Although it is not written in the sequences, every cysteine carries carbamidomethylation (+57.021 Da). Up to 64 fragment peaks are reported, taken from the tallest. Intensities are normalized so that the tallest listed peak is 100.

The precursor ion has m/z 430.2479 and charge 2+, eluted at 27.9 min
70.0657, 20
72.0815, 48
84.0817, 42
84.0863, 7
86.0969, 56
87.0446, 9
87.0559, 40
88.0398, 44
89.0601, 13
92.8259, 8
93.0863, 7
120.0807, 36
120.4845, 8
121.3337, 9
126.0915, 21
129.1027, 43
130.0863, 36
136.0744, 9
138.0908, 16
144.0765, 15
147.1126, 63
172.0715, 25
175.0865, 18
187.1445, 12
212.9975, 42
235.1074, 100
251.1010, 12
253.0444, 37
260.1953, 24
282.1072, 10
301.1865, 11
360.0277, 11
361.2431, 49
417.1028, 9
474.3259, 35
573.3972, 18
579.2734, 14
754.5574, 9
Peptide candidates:
- NGDVITIK (almost certain)
Formula: C37H66N10O13
Share of listed intensity explained: 55%
From protein: Fatty acid-binding protein, adipocyte (FABP4, P15090)
Taxon: Homo sapiens
Observed mass: 858.481 Da
Peptide ends: one end was not made by the enzyme
Residues the ladder does not order: N1-G2
Fragment ions:
| m/z | ion |
|---|---|
| 147.11 | y1 |
| 260.20 | y2 |
| 361.24 | y3 |
| 474.33 | y4 |
| 573.40 | y5 |
| 172.07 | b2 |
| 129.10 | y1-H2O |
| 130.09 | y1-NH3 |
| 87.06 | a1 |
| 144.08 | a2 |
| 72.08 | immonium V |
| 84.08 | immonium K-NH3 |
| 86.10 | immonium L/I |
| 88.04 | immonium D |

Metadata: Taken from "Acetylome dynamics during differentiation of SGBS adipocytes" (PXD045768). The sample is from Homo sapiens. The sample: strain: SGBS; material: differentiating adipocytes (cells); treatment: adipogenic differentiation; extract: acetyl-lysine immunoaffinity enriched peptides. The proteins were cleaved with trypsin. Which instrument? Q Exactive HF.